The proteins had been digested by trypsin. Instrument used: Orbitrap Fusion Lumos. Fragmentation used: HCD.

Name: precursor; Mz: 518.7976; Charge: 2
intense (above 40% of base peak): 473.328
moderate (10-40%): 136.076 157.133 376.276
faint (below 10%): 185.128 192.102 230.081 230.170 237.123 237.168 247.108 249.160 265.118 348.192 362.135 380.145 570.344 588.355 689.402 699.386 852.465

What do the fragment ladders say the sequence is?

The precursor m/z of 518.7976 at charge 2+ translates to a neutral mass of 1035.581 Da.

The y series goes from the C-terminus, and its starting value is water plus a proton (19.018):
y1 376.276: +357.258 = K(+229.16)
y2 473.328: +97.052 = P
y3 588.355: +115.027 = D
y4 689.402: +101.047 = T
y5 852.465: +163.063 = Y
MH+ exceeds the last y ion by 184.12, corresponding to a mass that would fit A + L/I

From a start of one proton (1.007), the b ions read from the N-terminal end:
b2 185.128: +184.121 = a mass that would fit A + L/I
b3 348.192: +163.064 = Y

Combined: <184.121>YTDPK[TMT6plex]. These steps give only the mass of each gap.

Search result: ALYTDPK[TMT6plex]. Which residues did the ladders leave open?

- AL: calculated 184.121, observed 184.121
Peptide mass: 1035.580 Da (calculated).

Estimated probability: 99%
Fragment assignments: 136.08 (immonium Y), 157.13 (a2), 185.13 (b2), 230.17 (intact tag), 237.12 (internal YT-CO), 247.11 (internal YT-H2O), 265.12 (internal YT), 348.19 (b3), 362.14 (internal YTD-H2O), 376.28 (y1), 380.15 (internal YTD), 473.33 (y2), 570.34 (y3-H2O), 588.36 (y3), 689.40 (y4), 852.47 (y5)